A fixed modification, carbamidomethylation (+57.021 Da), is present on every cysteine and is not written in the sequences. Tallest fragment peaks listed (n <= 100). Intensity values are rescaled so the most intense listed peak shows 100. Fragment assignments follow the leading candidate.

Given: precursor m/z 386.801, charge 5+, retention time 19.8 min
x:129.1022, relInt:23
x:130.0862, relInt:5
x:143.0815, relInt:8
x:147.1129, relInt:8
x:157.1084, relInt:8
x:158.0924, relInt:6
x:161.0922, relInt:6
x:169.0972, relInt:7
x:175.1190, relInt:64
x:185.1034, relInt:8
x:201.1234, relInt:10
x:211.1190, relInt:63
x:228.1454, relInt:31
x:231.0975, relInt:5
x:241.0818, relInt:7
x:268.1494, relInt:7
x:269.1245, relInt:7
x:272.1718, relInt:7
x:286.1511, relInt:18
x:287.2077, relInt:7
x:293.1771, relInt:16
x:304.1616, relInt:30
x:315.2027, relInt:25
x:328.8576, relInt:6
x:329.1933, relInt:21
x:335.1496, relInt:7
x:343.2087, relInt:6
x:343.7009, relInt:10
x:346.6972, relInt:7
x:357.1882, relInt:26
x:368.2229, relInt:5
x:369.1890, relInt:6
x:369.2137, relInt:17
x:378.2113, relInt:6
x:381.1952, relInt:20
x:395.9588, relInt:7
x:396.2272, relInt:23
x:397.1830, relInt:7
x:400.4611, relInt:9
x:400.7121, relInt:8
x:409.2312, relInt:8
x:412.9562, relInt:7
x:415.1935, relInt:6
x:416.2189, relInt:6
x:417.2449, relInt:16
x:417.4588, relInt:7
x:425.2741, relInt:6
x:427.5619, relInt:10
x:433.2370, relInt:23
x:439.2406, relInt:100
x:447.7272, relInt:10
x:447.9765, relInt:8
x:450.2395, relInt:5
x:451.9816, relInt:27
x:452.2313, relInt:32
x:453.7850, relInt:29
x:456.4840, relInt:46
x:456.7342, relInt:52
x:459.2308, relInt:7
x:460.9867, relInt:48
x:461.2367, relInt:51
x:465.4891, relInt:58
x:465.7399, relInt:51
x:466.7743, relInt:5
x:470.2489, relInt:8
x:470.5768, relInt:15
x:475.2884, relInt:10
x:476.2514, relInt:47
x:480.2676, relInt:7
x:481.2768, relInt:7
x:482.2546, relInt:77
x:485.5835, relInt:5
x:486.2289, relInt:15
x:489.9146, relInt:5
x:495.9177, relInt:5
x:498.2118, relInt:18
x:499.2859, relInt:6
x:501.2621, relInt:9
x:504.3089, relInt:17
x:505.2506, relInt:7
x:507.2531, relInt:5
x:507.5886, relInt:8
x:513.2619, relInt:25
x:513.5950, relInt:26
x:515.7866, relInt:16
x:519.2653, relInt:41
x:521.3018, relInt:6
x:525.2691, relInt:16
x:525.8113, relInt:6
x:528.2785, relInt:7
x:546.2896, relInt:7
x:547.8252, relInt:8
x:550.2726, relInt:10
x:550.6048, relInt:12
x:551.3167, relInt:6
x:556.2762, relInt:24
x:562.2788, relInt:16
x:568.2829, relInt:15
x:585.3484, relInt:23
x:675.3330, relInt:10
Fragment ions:
y1+ +R 175.1190
y2+ +E 304.1616
y3+ +L 417.2449
y4+ +E 546.2896
y5+ +E 675.3330
y6++ +R 416.2189
y7++ +K 480.2676
y8++ +A 515.7866
y9+++ +R 396.2272
y10+++ +E 439.2406
y11+++ +E 482.2546
y12+++ +E 525.2691
y13+++ +E 568.2829
b2+ +AR 228.1454
b3+ +E 357.1882
b4+ +E 486.2289
b9++ 550.2726
b12+++ +REE 505.2506
y1-H2O+ 157.1084
y1-NH3+ 158.0924
y2-H2O+ 286.1511
y4-H2O+ 528.2785
b2-NH3+ 211.1190
a3+ 329.1933
int REE-H2O 397.1830
int REE 415.1935
Sequence: AREEEERAKREELER - confident, 99%
PTMs: none; Calculated monoisotopic mass: 1928.9664 Da; Intensity explained: 35%; Protein: Arginine and glutamate-rich protein 1 (ARGLU1, Q9NWB6); Taxon: Homo sapiens; Neutral mass: 1928.969 Da; Residues whose order the peaks leave open: A1-R2

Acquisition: The analysed material came from Homo sapiens. Experimental condition: clinical group: histologically normal; time: fetal; material: liver; extract: basic reversed-phase peptide fractionation; method: basic reversed-phase fractionation, LTQ Orbitrap Elite; fraction: 23. Cleavage enzyme: trypsin. Acquired with HCD fragmentation.